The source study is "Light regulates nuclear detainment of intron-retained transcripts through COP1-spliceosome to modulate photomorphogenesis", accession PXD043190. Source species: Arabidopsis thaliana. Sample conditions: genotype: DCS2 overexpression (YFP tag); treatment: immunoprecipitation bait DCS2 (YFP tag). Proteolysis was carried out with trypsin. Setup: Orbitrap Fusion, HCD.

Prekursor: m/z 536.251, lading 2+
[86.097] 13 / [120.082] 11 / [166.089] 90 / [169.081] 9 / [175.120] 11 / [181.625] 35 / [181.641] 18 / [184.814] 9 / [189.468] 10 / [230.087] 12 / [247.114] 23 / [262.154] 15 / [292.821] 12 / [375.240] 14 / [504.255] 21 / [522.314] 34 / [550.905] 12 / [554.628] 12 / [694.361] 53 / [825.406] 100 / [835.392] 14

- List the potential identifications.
  VM[Oxidation]MGDFISR 99%

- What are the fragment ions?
  175.120: y1 | 262.154: y2 | 375.240: y3 | 522.314: y4 | 694.361: y6 | 825.406: y7 | 247.114: b2 | 86.097: immonium L/I | 120.082: immonium F

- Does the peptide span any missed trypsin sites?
  None were missed.

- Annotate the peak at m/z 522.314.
  It is y4 at m/z 522.314: the last 4 residues (FISR), charge 1+.

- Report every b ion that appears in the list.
  b2.

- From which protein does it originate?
  UDP-glucosyl transferase 73B2 (UGT73B2, Q94C57), residues 422 to 430; it is shared, with other genes numbering 3.